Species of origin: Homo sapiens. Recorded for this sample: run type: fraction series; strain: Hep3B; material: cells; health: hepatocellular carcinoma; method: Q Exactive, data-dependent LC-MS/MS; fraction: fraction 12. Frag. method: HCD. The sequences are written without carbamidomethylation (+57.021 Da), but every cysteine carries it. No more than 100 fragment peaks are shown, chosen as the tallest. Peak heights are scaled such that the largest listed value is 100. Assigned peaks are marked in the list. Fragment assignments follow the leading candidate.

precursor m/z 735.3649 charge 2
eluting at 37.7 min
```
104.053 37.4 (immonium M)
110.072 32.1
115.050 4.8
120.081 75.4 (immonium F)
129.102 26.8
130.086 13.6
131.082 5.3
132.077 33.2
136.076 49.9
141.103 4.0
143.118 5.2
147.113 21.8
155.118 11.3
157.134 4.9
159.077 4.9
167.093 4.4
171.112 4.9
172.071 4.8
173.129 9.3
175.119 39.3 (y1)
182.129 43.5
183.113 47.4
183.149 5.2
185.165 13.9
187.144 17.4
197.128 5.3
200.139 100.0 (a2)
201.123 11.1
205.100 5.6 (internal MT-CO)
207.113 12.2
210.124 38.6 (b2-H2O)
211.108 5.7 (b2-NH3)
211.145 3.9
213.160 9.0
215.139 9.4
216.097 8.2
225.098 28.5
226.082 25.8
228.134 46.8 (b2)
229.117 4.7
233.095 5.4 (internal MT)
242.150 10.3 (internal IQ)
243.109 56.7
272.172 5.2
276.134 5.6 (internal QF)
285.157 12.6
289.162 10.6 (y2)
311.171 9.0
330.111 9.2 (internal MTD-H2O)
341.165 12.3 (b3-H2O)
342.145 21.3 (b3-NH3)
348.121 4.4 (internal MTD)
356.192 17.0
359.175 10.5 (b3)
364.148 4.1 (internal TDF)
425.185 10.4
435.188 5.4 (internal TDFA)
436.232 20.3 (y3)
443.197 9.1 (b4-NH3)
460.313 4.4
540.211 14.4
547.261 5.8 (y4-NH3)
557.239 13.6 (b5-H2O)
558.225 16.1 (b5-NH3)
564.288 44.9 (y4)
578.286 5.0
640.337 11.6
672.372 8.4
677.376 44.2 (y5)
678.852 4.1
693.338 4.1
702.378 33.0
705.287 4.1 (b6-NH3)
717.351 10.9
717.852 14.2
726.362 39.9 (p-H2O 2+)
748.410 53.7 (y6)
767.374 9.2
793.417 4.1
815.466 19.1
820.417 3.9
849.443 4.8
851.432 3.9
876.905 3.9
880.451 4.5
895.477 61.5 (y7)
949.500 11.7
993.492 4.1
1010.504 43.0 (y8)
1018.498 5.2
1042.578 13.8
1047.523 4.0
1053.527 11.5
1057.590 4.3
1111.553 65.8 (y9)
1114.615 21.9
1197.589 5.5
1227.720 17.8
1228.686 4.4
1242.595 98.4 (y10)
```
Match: QVMTDFAIQFNR [0.99]
Chemical formula: C65H100N18O19S; Calculated monoisotopic mass: 1468.7133 Da; From protein: AP-1 complex subunit beta-1 (AP1B1, Q10567)